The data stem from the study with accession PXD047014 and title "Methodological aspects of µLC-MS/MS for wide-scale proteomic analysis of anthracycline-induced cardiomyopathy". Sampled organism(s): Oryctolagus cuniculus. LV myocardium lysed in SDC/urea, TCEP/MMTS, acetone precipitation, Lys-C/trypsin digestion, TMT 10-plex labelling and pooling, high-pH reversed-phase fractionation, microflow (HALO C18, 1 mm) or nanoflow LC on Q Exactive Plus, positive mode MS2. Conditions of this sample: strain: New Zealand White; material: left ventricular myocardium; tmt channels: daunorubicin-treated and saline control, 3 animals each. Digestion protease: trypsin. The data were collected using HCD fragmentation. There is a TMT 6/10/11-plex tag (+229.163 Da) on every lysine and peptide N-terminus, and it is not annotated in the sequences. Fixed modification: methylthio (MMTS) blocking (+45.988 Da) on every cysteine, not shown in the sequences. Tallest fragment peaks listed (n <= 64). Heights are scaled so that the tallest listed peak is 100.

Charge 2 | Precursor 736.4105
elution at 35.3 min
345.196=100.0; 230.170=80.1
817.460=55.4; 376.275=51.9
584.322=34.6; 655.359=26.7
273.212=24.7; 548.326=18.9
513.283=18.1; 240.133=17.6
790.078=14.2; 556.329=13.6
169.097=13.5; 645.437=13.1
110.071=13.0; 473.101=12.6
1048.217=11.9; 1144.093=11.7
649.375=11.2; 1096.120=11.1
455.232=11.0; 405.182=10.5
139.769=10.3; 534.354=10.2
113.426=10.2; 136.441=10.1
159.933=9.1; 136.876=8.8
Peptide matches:
#1 DPAAAPATGN(deam)K | 98%
PTMs: deamidation on N10
Molecular formula: C58[13C]8H108N14[15N]2O21
Calculated monoisotopic mass: 1470.8084 Da
Precursor error: -1.3 ppm
Cleavages seen: 7 of 10
Protein match: 2-oxoglutarate dehydrogenase complex component E1 (OGDH, G1SHI9)
Position in protein: 983-993
Taxon: Oryctolagus cuniculus
Stretches of unproven order: P2-A3, P6-A7, G9-N10
Ions assigned:
345.196=100.0 "b1"; 230.170=80.1 "cleaved tag"
817.460=55.4 "y6"; 376.275=51.9 "y1"
584.322=34.6 "b4"; 655.359=26.7 "b5"
273.212=24.7 "unassigned"; 548.326=18.9 "y3"
513.283=18.1 "b3"; 240.133=17.6 "int. PAA"
790.078=14.2 "unassigned"; 556.329=13.6 "a4"
169.097=13.5 "int. PA"; 645.437=13.1 "unassigned"
110.071=13.0 "unassigned"; 473.101=12.6 "unassigned"
1048.217=11.9 "unassigned"; 1144.093=11.7 "unassigned"
649.375=11.2 "y4"; 1096.120=11.1 "unassigned"
455.232=11.0 "unassigned"; 405.182=10.5 "unassigned"
139.769=10.3 "unassigned"; 534.354=10.2 "unassigned"
113.426=10.2 "unassigned"; 136.441=10.1 "unassigned"
159.933=9.1 "unassigned"; 136.876=8.8 "unassigned"